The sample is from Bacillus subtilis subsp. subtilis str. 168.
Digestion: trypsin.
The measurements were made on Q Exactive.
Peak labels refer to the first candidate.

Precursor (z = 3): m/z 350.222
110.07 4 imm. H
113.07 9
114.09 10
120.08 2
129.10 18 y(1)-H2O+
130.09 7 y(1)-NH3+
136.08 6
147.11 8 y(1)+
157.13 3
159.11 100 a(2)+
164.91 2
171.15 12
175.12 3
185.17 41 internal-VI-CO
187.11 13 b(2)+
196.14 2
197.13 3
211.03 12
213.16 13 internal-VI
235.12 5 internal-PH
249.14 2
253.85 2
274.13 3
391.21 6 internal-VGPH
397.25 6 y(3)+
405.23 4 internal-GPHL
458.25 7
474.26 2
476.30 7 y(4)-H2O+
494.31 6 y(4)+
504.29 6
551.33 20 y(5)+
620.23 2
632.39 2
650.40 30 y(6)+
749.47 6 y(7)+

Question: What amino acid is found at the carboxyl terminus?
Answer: That is lysine (K).

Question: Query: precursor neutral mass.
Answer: It is 1047.644 Da, since (m/z − 1.00728) × 3 gives that value.

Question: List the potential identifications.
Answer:
#1 SVIVVGPHLK (firm, 99%)